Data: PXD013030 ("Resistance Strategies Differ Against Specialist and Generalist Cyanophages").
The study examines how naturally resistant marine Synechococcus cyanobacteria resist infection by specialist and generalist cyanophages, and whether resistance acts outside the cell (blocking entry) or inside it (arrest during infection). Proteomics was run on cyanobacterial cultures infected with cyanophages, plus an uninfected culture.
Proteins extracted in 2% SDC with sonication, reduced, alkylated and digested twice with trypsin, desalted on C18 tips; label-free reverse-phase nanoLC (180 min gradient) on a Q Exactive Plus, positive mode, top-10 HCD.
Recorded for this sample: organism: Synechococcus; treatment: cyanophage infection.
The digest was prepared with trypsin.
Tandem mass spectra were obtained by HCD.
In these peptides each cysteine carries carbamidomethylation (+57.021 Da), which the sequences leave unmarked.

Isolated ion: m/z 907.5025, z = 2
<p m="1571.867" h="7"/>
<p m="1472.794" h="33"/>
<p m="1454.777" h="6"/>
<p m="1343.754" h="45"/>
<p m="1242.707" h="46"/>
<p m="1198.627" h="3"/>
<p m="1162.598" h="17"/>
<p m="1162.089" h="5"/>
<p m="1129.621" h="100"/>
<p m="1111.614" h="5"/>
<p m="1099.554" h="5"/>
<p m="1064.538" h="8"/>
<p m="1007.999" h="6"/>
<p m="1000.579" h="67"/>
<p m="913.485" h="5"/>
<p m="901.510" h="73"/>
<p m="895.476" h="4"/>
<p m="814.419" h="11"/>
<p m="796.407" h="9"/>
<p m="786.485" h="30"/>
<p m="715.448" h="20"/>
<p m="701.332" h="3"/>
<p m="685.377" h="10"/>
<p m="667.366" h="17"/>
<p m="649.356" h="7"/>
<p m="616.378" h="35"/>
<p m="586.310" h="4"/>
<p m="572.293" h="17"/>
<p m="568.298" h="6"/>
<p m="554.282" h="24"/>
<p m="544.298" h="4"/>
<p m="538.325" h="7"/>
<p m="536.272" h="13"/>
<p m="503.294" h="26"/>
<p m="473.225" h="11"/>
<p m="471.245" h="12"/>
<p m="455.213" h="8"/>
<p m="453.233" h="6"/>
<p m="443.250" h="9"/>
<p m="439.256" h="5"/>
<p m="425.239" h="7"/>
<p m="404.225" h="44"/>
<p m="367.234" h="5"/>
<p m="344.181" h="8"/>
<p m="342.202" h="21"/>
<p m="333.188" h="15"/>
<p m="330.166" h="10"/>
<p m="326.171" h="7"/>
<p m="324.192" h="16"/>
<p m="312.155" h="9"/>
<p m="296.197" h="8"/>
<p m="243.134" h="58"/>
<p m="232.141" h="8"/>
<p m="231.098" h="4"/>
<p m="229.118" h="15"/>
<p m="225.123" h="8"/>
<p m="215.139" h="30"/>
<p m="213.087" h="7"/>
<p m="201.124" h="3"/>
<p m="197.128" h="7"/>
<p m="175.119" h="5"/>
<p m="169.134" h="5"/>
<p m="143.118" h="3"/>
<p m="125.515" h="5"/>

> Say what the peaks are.
y(1) +R = 175.12, y(2) +G = 232.14, y(3) +T = 333.19, y(4) +A = 404.23, y(5) +V = 503.29, y(6) +L = 616.38, y(7) +V = 715.45, y(8) +A = 786.49, y(9) +D = 901.51, y(10) +V = 1000.58, y(11) +E = 1129.62, y(12) +L = 1242.71, y(13) +T = 1343.75, y(14) +E = 1472.79, y(15) +V = 1571.87, b(2) +EL = 243.13, b(3) +V = 342.20, b(4) +E = 471.25, b(5) +T = 572.29, b(6) +L = 685.38, b(7) +E = 814.42, b(8) +V = 913.49, b(10) +DA = 1099.55, b(11) +V = 1198.63, y(11)-H2O = 1111.61, y(14)-H2O = 1454.78, b(2)-H2O = 225.12, b(3)-H2O = 324.19, b(4)-H2O = 453.23, b(5)-H2O = 554.28, b(6)-H2O = 667.37, b(7)-H2O = 796.41, b(8)-H2O = 895.48, a(2) = 215.14, a(4) = 443.25, a(5) = 544.30, int(VE-CO) = 201.12, int(ET-H2O) = 213.09, int(VE) = 229.12, int(ET) = 231.10, int(VET-H2O) = 312.16, int(ETL-H2O) = 326.17, int(VET) = 330.17, int(ETL) = 344.18, int(ETLE) = 473.23

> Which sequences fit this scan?
ELVETLEVDAVLVATGR
Certainty: 99%
Alternative assignments: none

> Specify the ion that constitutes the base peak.
It is y(11) at m/z 1129.621: the last 11 residues (EVDAVLVATGR), charge 1+.

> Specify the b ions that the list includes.
b2, b3, b4, b5, b6, b7, b8, b10 and b11.